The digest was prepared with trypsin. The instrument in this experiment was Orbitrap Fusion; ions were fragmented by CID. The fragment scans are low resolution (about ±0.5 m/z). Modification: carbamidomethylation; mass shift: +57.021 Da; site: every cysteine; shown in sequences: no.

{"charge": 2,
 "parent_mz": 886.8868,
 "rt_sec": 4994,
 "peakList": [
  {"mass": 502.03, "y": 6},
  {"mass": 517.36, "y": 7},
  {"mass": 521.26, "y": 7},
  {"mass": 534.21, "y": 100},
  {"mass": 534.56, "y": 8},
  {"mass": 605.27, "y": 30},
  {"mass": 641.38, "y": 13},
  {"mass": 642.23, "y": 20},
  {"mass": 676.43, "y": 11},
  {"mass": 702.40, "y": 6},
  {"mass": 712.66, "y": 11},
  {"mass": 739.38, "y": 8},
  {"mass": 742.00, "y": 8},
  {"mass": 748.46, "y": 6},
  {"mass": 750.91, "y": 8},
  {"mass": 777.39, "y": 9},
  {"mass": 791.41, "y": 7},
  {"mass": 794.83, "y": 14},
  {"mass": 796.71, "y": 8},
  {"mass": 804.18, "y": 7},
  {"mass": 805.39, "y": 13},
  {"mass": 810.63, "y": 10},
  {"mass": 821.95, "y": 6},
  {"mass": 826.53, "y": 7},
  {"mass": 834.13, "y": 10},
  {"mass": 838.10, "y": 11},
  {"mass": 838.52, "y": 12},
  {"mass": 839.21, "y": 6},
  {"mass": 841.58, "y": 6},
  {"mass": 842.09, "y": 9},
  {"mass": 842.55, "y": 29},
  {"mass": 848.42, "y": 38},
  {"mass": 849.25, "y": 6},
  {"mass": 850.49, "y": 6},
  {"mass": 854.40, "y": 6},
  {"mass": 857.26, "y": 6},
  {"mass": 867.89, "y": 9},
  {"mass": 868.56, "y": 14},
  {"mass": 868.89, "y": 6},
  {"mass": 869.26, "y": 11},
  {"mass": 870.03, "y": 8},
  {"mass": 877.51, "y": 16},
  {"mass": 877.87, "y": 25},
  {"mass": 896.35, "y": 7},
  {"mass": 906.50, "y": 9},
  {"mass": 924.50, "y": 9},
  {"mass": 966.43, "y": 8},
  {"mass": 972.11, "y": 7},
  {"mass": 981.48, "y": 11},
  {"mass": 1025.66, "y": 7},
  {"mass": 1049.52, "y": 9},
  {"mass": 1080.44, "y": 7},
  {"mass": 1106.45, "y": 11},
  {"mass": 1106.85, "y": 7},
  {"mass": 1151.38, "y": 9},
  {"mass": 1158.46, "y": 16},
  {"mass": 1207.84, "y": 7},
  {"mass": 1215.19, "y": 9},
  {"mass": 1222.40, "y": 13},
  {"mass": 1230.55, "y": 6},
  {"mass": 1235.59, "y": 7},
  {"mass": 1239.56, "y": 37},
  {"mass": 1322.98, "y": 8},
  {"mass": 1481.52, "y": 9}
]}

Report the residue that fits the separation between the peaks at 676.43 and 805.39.
The interval measures 128.96 and matches glutamate (E), residue mass 129.04.

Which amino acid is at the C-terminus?
R, that is, arginine.

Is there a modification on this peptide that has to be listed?
Nope.

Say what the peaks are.
521.26 b4-NH3, 534.21 y4, 605.27 y5, 676.43 y6, 805.39 y7, 877.87 p-H2O++, 1049.52 y9, 1080.44 b9-NH3, 1106.45 y10, 1151.38 b10-NH3, 1222.40 b11-NH3, 1235.59 y11, 1239.56 b11, 1481.52 y13

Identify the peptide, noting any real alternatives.
- QYFVEGDEEAAPFDR - 99%

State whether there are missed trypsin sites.
No site was missed.